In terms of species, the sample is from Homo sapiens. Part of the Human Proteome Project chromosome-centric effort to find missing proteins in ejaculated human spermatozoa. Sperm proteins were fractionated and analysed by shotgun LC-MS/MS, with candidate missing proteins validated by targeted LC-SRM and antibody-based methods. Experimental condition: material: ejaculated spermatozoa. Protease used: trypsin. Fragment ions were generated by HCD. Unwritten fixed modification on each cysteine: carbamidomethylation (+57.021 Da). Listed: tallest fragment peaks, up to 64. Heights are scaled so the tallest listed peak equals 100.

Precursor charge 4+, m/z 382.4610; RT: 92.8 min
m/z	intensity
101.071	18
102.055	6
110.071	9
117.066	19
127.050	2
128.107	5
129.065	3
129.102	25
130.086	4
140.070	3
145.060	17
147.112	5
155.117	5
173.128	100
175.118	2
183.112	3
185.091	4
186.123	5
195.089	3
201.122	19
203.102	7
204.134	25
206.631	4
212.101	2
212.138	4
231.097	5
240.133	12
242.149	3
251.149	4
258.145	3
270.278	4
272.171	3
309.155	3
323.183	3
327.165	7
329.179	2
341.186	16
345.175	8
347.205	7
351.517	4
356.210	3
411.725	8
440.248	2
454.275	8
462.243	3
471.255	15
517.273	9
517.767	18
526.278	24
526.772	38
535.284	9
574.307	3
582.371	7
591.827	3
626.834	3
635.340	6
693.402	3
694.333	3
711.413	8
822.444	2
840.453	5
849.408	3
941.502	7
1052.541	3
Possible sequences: {"GSISIQTEEKIHGK": 0.99}
Mods: none | Chemical formula: C65H111N19O23 | Mass error: +3.2 ppm | Share of listed intensity explained: 82% | Source protein: Semenogelin-2 (SEMG2, Q02383) | Organism: Homo sapiens | Precursor neutral mass: 1525.815 Da | Order not shown by the fragments: G1-S2, I11-H12
Assignments:
101.071	18	imm. Q
102.055	6	imm. E
110.071	9	imm. H
117.066	19	a2
127.050	2	b2-18
128.107	5	unknown
129.065	3	unknown
129.102	25	y1-18
130.086	4	y1-17
140.070	3	unknown
145.060	17	b2
147.112	5	y1
155.117	5	unknown
173.128	100	internal SI-28
175.118	2	unknown
183.112	3	internal SI-18
185.091	4	unknown
186.123	5	y2-18
195.089	3	internal HG
201.122	19	internal SI
203.102	7	internal TE-28
204.134	25	y2
206.631	4	unknown
212.101	2	unknown
212.138	4	unknown
231.097	5	internal TE
240.133	12	b3-18
242.149	3	internal IQ
251.149	4	internal IH
258.145	3	b3
270.278	4	unknown
272.171	3	unknown
309.155	3	unknown
323.183	3	y3-18
327.165	7	b4-18
329.179	2	internal SIQ
341.186	16	unknown
345.175	8	b4
347.205	7	y6-18^2
351.517	4	unknown
356.210	3	y6^2
411.725	8	y7-18^2
440.248	2	b5-18
454.275	8	y4
462.243	3	unknown
471.255	15	y8^2
517.273	9	unknown
517.767	18	unknown
526.278	24	y9-18^2
526.772	38	y9-17^2
535.284	9	y9^2
574.307	3	unknown
582.371	7	y5
591.827	3	y10^2
626.834	3	y11-17^2
635.340	6	y11^2
693.402	3	y6-18
694.333	3	unknown
711.413	8	y6
822.444	2	y7-18
840.453	5	y7
849.408	3	unknown
941.502	7	y8
1052.541	3	y9-17